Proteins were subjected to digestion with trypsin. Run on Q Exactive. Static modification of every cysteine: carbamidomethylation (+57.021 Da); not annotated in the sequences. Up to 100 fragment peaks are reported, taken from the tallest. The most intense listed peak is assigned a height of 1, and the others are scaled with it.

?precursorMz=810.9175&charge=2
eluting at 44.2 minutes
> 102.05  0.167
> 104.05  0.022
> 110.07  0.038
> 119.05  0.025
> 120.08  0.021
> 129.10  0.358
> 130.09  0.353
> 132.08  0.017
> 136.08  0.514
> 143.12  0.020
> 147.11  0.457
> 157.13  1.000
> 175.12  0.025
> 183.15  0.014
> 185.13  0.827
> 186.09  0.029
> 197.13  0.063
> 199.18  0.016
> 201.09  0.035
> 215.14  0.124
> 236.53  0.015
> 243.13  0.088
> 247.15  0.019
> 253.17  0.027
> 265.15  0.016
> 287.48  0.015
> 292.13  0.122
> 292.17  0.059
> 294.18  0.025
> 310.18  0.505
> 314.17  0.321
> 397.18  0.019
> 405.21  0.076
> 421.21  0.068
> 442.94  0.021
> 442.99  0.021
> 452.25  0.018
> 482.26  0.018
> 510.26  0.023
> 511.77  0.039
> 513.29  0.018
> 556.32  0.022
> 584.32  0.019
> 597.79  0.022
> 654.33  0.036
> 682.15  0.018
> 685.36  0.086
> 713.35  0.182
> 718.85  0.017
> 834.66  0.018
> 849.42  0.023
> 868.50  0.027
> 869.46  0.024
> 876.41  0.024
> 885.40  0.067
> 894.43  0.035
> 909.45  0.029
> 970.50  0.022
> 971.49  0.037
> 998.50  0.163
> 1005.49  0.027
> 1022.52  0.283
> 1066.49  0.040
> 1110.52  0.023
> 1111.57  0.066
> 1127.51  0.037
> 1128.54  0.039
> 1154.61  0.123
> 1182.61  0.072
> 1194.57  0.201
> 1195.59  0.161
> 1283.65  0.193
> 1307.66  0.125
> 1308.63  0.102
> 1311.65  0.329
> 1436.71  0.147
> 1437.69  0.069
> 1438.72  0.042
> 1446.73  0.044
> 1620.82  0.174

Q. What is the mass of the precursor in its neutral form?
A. M = (m/z − 1.00728) × 2 = 1619.820 Da.

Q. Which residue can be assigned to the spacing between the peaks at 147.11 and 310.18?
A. The two peaks differ by 163.07; this matches tyrosine (Y), residue mass 163.06.

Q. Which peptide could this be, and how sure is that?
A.
1. ALELGDLRENAEYK (confidence 99%)

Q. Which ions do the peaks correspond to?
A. a2+ (157.13), b2+ (185.13), Y immonium (136.08), y2+ (310.18), y1+ (147.11), y1-H2O+ (129.10), y1-NH3+ (130.09), b12+ (1311.65), b3+ (314.17), y8+ (1022.52), y10+ (1194.57), a12+ (1283.65), p+ (1620.82), E immonium (102.05), y12+ (1436.71), y11+ (1307.66), int. LE-CO (215.14), a11+ (1154.61), int. LE (243.13), b11+ (1182.61), y3-H2O+ (421.21), b10+ (1111.57), y2-H2O+ (292.17), y8++ (511.77), y11++ (654.33), int. AE (201.09), y7+ (909.45), int. NA (186.09), b8+ (868.50), y8-NH3+ (1005.49), y4+ (510.26), y10++ (597.79), y12++ (718.85)

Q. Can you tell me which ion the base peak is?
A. The signal at m/z 157.13 corresponds to a2+, namely the first 2 residues (AL), charge 1+, minus CO.